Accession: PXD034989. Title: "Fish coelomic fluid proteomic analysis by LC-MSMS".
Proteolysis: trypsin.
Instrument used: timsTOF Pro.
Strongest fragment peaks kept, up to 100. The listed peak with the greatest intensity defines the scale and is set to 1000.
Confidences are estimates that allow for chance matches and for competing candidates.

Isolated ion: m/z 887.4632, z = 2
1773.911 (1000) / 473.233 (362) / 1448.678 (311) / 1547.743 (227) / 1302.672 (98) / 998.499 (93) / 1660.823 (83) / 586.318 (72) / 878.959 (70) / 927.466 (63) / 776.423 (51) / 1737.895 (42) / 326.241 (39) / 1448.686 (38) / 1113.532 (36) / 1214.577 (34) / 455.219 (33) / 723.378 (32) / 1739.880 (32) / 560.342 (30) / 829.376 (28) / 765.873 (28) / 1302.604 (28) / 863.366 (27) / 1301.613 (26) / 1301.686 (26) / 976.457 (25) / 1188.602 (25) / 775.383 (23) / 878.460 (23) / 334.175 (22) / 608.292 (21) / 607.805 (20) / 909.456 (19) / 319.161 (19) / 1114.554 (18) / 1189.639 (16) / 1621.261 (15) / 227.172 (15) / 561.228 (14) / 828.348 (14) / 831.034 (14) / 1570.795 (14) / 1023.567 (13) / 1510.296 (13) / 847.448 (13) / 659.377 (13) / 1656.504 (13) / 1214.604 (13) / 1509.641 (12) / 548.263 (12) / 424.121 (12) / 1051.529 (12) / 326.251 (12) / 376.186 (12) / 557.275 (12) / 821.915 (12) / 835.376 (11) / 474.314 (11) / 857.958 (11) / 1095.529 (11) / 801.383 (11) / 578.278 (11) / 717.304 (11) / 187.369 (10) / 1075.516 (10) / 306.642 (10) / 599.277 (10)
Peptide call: LLVFSTDAGFHLPGDGK
Conf.: 99%
Alternative assignments: none found
Modified residues: none | Calculated mass: 1772.9097 Da | Backbone bonds with an ion: 14 of 16 | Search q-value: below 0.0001 | Measured neutral mass: 1772.912 Da | Order not shown by the fragments: G9-F10, G16-K17
Explained peaks: 227.172 b2, 319.161 y3, 326.241 b3, 334.175 internal-VFS, 376.186 y4, 455.219 y5-H2O, 473.233 y5, 548.263 y11-H2O++, 557.275 y11++, 560.342 b5, 586.318 y6, 599.277 y12-NH3++, 607.805 y12++, 723.378 y7, 765.873 y15-NH3++, 776.423 b7, 821.915 y16-H2O++, 847.448 b8, 878.460 precursor-H2O++, 878.959 precursor-NH3++, 909.456 y9-H2O, 927.466 y9, 998.499 y10, 1051.529 b10, 1095.529 y11-H2O, 1113.532 y11, 1188.602 b11, 1214.577 y12, 1301.613 y13, 1301.686 b12, 1448.678 y14, 1547.743 y15, 1570.795 b15, 1660.823 y16, 1773.911 precursor